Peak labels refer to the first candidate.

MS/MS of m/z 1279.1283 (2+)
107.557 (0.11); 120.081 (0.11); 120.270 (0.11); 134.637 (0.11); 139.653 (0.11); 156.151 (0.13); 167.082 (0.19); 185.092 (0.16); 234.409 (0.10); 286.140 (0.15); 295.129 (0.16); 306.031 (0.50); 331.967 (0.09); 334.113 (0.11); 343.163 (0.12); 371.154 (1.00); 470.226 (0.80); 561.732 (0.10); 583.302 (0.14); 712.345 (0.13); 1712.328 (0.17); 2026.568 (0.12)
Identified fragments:
m/z 295.129: y2
m/z 185.092: b2
m/z 371.154: b4
m/z 470.226: b5
m/z 583.302: b6
m/z 712.345: b7
m/z 167.082: b2-H2O
m/z 343.163: a4
m/z 286.140: int. GEV
m/z 120.081: Imm-F
Suggested sequence: (ac)-AAGEVLEPANLLAEEKDEDLLFE
Chance of being right: 40%
Competing matches: none of these, probability 60%
Neutral mass: 2556.242 Da

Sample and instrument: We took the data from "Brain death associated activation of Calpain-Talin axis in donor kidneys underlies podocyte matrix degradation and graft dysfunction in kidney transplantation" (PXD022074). Sampled organism(s): Homo sapiens. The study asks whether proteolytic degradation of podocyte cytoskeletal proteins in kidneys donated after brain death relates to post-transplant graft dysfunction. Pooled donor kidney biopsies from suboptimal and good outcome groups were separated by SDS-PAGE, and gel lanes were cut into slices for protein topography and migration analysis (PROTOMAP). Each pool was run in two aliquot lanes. Sample conditions: run type: fraction series; material: kidney cortex biopsy, pooled; fraction: gel slice 17. Peptides were generated by digestion with trypsin. For these measurements the instrument was Q Exactive HF.